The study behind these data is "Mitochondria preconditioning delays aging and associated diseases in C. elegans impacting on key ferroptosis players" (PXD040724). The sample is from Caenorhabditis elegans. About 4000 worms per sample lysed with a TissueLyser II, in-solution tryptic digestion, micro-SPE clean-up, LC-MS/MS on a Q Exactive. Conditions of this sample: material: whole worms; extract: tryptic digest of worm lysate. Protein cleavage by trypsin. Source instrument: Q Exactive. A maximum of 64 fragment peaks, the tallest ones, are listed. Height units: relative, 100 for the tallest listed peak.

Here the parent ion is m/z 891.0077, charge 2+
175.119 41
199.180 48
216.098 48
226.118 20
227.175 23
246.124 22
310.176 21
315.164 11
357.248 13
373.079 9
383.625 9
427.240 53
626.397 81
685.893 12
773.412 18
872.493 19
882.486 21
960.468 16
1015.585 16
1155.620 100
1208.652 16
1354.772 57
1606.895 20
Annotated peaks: y1 (175.119) | internal IL-CO (199.180) | internal PQ (226.118) | internal IL (227.175) | b4 (427.240) | y5 (626.397) | parent-NH3^2+ (882.486) | y8 (1015.585) | b10 (1155.620) | y11 (1354.772) | b14 (1606.895)
Best candidate: VNGRPLEFLEPQILR (prob. 0.90)
PTMs: none
Elemental formula: C81H133N23O22
Theoretical neutral mass: 1779.9996 Da
Cleavages seen: 4 of 14
Protein match: Small ribosomal subunit protein uS9 (rps-16, Q22054)
Location: 32-46
Species: Caenorhabditis elegans
Precursor neutral mass: 1780.001 Da
Residues the ladder does not order: V1-R4, P5-E7, F8-E10, P11-L14